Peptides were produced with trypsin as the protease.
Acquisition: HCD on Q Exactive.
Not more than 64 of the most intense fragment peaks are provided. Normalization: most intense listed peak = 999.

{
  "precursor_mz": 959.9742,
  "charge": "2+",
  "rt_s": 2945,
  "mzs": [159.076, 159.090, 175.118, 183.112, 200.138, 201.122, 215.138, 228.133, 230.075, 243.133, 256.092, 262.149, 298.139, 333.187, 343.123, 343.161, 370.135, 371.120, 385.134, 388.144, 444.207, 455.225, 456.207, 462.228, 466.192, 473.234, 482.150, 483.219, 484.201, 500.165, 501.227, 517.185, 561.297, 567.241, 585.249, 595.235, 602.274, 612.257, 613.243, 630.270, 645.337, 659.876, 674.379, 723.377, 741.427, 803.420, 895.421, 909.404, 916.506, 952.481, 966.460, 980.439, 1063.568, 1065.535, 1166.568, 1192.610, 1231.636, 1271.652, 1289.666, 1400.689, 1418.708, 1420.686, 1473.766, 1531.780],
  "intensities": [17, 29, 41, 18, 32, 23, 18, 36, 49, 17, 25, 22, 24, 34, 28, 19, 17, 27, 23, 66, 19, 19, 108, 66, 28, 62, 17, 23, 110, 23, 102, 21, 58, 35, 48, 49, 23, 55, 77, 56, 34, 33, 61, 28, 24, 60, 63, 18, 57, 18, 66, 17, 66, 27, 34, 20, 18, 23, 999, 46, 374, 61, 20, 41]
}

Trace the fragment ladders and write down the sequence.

The uncharged mass of the precursor at m/z 959.9742 (2+) is 1917.934 Da.

From a start of water plus a proton (19.018), the y ions read from the C-terminal end:
y1 175.118: +156.100 = R
y2 262.149: +87.031 = S
y3 333.187: +71.038 = A
y4 462.228: +129.041 = E
y5 561.297: +99.069 = V
y6 674.379: +113.082 = L/I
y7 803.420: +129.041 = E
y8 916.506: +113.086 = L/I
y9 1063.568: +147.062 = F
y10 1192.610: +129.042 = E
y11 1289.666: +97.056 = P
y12 1418.708: +129.042 = E
y13 1531.780: +113.072 = L/I
Final y -> MH+: 387.16 = a stretch of undetermined residues

Reading the b ions from the N-terminus, with a proton (1.007) as the start:
b2 159.076: +158.069 = a gap, perhaps A + S, or G + T
b4 388.144: +229.068 = a gap, perhaps D + N
b5 501.227: +113.083 = L/I
b6 630.270: +129.043 = E

These steps get as far as [gap 158.069][gap 229.068]LEPEFLELVEASR, leaving the gaps open. L = Leu or Ile.

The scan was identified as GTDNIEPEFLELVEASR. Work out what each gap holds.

- GT: calculated 158.069, observed 158.069
- DN: calculated 229.070, observed 229.068
Whole peptide: calculated 1917.932 Da, measured 1917.934.

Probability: 99%
Ion assignments: 159.076 [b2] | 175.118 [y1] | 200.138 [internal-NI-28] | 215.138 [internal-IE-28] | 228.133 [internal-NI] | 230.075 [internal-DN] | 243.133 [internal-IE] | 256.092 [b3-18] | 262.149 [y2] | 333.187 [y3] | 343.161 [internal-DNI] | 370.135 [b4-18] | 371.120 [b4-17] | 388.144 [b4] | 444.207 [internal-TDNI] | 462.228 [y4] | 473.234 [a5] | 483.219 [b5-18] | 484.201 [b5-17] | 501.227 [b5] | 561.297 [y5] | 602.274 [a6] | 612.257 [b6-18] | 613.243 [b6-17] | 630.270 [b6] | 645.337 [y11^2] | 674.379 [y6] | 803.420 [y7] | 916.506 [y8] | 1063.568 [y9] | 1192.610 [y10] | 1271.652 [y11-18] | 1289.666 [y11] | 1400.689 [y12-18] | 1418.708 [y12] | 1531.780 [y13]